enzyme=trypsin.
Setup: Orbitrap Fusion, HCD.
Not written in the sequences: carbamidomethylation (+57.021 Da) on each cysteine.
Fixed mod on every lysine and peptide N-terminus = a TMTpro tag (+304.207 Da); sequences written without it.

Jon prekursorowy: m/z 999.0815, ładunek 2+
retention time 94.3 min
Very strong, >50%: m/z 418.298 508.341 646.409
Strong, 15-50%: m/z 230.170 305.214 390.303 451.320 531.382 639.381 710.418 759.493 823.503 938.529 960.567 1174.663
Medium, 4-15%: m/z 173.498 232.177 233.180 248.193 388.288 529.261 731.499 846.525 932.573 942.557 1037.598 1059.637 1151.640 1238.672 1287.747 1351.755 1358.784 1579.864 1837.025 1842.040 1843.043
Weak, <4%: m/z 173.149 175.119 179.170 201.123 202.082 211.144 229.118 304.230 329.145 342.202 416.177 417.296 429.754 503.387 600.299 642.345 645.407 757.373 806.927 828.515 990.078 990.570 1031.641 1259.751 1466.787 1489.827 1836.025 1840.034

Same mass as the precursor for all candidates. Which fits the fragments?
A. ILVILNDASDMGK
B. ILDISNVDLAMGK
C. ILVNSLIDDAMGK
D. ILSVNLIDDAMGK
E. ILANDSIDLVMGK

B

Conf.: very high, 99%
Fragment annotation: 451.320 (y1), 508.341 (y2), 639.381 (y3), 710.418 (y4), 823.503 (y5), 938.529 (y6), 1037.598 (y7), 1151.640 (y8), 1238.672 (y9), 1351.755 (y10), 1466.787 (y11), 1579.864 (y12), 418.298 (b1), 531.382 (b2), 646.409 (b3), 759.493 (b4), 846.525 (b5), 960.567 (b6), 1059.637 (b7), 1174.663 (b8), 1287.747 (b9), 1358.784 (b10), 1489.827 (b11), 828.515 (b5-H2O), 942.557 (b6-H2O), 390.303 (a1), 503.387 (a2), 731.499 (a4), 932.573 (a6), 1031.641 (a7), 1259.751 (a9), 990.078 (precursor-H2O^2), 990.570 (precursor-NH3^2), 201.123 (internal-IS), 202.082 (internal-SN), 229.118 (internal-LD), 329.145 (internal-NVD), 342.202 (internal-LDI), 416.177 (internal-SNVD), 305.214 (tag ion)